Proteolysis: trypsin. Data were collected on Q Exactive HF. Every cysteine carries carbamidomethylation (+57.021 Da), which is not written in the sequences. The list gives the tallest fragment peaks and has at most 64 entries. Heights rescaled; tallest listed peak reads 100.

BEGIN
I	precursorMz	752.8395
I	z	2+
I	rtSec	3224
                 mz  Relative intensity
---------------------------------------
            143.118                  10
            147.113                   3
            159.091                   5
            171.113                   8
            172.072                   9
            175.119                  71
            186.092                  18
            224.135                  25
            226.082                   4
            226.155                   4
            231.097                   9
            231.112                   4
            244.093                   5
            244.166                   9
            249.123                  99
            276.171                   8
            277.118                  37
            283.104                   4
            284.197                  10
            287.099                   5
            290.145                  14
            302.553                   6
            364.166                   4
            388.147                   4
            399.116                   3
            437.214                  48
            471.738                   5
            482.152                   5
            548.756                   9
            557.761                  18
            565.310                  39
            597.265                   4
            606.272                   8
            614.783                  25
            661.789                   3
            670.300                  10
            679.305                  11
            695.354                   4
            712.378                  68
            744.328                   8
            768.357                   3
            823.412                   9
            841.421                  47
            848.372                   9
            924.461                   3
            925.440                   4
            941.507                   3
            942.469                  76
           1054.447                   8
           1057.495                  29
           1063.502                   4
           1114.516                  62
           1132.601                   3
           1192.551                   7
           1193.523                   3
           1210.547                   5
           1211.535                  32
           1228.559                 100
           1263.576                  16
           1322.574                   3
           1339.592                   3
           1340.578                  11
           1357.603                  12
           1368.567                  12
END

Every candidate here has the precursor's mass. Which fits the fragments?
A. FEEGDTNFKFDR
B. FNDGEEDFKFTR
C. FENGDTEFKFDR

C
The b and y ion matches total 10 for A, 6 for B and 16 for C.

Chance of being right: 99%
Annotated peaks: 175.12 is y1 | 290.15 is y2 | 437.21 is y3 | 565.31 is y4 | 712.38 is y5 | 841.42 is y6 | 942.47 is y7 | 471.74 is y7^2 | 1057.50 is y8 | 1114.52 is y9 | 557.76 is y9^2 | 1228.56 is y10 | 614.78 is y10^2 | 1357.60 is y11 | 679.31 is y11^2 | 277.12 is b2 | 695.35 is y5-NH3 | 823.41 is y6-H2O | 924.46 is y7-H2O | 925.44 is y7-NH3 | 548.76 is y9-H2O^2 | 1210.55 is y10-H2O | 1211.54 is y10-NH3 | 606.27 is y10-NH3^2 | 1339.59 is y11-H2O | 1340.58 is y11-NH3 | 670.30 is y11-H2O^2 | 249.12 is a2 | 744.33 is precursor-NH3^2 | 172.07 is int. NG | 226.08 is int. EN-H2O | 231.10 is int. TE | 244.09 is int. EN | 276.17 is int. FK | 287.10 is int. NGD | 388.15 is int. NGDT